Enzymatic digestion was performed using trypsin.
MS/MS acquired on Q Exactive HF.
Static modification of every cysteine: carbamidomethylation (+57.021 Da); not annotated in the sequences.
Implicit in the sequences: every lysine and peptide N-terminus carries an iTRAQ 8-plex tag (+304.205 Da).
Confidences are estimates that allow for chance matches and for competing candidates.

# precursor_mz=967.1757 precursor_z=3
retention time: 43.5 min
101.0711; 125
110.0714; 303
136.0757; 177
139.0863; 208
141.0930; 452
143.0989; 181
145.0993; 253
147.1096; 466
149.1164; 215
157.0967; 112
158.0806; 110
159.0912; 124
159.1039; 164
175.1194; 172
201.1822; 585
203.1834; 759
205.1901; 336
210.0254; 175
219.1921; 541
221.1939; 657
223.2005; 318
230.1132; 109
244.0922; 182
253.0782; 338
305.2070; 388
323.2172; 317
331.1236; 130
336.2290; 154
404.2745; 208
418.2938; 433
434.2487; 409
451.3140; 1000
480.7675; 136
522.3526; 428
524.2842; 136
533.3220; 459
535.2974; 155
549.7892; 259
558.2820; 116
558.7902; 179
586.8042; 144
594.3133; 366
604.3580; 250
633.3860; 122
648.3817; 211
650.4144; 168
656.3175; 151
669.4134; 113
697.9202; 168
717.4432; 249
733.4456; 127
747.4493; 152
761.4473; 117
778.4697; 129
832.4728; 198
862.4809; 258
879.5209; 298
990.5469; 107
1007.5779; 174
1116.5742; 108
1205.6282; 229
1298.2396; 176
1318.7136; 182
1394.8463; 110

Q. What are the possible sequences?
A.
1. LN[Deamidated]AIDQSSALMSDQLQTQQAK - 99%

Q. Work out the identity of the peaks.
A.
  101.0711 imm(Q)
  331.1236 internal-DQS
  418.2938 b1+
  451.3140 y1+
  522.3526 y2+
  533.3220 b2+
  604.3580 b3+
  633.3860 y3-NH3+
  650.4144 y3+
  717.4432 b4+
  761.4473 y4-NH3+
  778.4697 y4+
  832.4728 b5+
  862.4809 y5-NH3+
  879.5209 y5+
  990.5469 y6-NH3+
  1007.5779 y6+
  1116.5742 b8-H2O+
  1205.6282 b9+
  1318.7136 b10+

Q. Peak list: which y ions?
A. y1, y2, y3, y4, y5 and y6.

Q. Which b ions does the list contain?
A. b1, b2, b3, b4, b5, b9 and b10.

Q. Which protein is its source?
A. Putative beta-tubulin (C7M84_019241, A0A423SFE4), residues 590 to 610.